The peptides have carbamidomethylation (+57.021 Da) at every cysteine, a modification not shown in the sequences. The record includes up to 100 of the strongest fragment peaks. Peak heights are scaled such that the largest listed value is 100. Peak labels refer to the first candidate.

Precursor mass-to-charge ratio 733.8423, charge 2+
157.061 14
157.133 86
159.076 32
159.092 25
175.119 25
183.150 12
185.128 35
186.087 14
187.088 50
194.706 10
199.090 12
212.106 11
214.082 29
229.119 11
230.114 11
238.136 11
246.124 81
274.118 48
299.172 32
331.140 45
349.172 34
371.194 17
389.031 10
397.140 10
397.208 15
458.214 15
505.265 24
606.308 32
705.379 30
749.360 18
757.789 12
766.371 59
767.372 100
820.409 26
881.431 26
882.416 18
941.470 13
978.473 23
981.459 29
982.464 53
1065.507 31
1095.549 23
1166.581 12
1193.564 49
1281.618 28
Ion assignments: 349.172 (y3 +SDK) | 505.265 (y5 +GV) | 606.308 (y6 +T) | 705.379 (y7 +V) | 820.409 (y8 +N[+0.9840]) | 978.473 (y10 +GT) | 1065.507 (y11 +S) | 1193.564 (y13 +GA) | 274.118 (b2 +SW) | 331.140 (b3 +G) | 246.124 (a2) | 159.092 (immonium W)
Possible peptides:
1. SWGASGTN[+0.9840]VTGVSDK	99%
Modifications: deamidation on N8 | Error: +1.1 ppm | Explained intensity: 34% | Backbone bonds with an ion: 9 of 14 | Protein: ABC transporter, periplasmic substrate-binding protein (Rmet_1211, Q1LP29) | Residues: 129-143 | Observed mass: 1465.670 Da | Order taken from the database: S1-W2, G6-T7, G11-V12, S13-K15

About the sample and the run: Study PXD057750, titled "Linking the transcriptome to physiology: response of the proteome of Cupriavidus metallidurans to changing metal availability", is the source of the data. Sampled organism(s): Cupriavidus metallidurans CH34. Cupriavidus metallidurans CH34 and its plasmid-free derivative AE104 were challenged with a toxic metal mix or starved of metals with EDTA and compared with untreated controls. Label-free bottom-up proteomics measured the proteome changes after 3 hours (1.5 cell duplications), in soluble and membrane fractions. The enzyme used for digestion was trypsin. Recorded with HCD fragmentation (instrument: Orbitrap Exploris 480).